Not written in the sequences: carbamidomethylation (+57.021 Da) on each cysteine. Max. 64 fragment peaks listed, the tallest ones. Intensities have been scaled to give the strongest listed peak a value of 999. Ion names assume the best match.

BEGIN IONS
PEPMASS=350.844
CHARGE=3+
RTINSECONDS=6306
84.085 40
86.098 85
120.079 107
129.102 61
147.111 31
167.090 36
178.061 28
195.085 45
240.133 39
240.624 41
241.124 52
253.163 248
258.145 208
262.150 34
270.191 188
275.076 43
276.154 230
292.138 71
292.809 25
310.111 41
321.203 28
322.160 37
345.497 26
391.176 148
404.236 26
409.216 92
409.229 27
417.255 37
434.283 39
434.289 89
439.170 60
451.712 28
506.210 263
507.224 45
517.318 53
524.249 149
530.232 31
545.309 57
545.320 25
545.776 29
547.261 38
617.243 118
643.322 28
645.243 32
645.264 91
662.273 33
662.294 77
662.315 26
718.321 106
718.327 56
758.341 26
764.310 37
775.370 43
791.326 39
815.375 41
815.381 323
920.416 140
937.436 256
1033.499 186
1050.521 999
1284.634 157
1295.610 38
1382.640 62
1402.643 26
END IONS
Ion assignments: 86.10 L/I immonium, 120.08 F immonium, 129.10 y1-H2O, 147.11 y1, 253.16 b2-NH3, 258.15 y2-H2O, 270.19 b2, 276.15 y2, 322.16 b5-NH3 2+, 391.18 y3, 417.26 b3, 506.21 y4, 545.32 b4, 547.26 int RFQD, 617.24 y5-NH3, 643.32 b5-NH3, 758.34 b6-NH3, 764.31 y6-NH3, 775.37 b6, 920.42 y7-NH3, 937.44 y7, 1050.52 parent
Candidates:
#1 IRFQDDEK	high, 99%
Modified residues: none
Formula: C45H71N13O16
From protein: Signal recognition particle protein (ffh, P56005)
Taxon: Helicobacter pylori
Observed mass: 1049.510 Da
Order not fixed by the main ion series: none

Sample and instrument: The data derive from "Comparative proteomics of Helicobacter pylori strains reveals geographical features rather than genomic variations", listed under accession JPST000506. Sample conditions: organism: Helicobacter pylori. Protease used: trypsin.